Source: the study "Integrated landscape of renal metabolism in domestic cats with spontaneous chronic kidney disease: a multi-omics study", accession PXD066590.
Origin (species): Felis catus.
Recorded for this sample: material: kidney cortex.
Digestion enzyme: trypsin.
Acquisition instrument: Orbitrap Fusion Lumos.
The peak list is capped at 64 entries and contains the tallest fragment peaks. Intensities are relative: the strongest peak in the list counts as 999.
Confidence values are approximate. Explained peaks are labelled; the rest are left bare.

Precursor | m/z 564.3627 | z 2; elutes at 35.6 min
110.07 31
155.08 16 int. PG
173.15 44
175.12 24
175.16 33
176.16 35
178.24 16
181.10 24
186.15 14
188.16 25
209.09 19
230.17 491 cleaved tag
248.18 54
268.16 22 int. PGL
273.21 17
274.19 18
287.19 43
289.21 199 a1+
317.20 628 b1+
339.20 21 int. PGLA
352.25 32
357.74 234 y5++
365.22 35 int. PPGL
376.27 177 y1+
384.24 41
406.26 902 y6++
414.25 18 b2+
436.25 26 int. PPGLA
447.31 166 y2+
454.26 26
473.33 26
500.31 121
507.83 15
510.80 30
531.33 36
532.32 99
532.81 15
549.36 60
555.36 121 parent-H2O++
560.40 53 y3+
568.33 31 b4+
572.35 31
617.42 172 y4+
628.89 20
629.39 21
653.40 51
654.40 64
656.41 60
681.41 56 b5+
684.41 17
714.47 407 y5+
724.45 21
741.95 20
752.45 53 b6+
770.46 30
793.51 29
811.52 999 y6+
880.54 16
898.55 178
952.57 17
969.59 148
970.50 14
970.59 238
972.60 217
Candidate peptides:
* [TMT6plex]-SPPGLAK[TMT6plex] (prob. 99%)
Modifications: a TMT 6/10/11-plex tag on the N-terminus and a TMT 6/10/11-plex tag on K7
Chemical formula: C46[13C]8H92N10[15N]2O13
Theoretical neutral mass: 1126.7116 Da
Bonds covered: 6 of 6
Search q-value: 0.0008
Source protein: Tensin 1 (TNS1, A0ABI7Y9K7)
Residues: 1151-1157
Residues the ladder does not order: none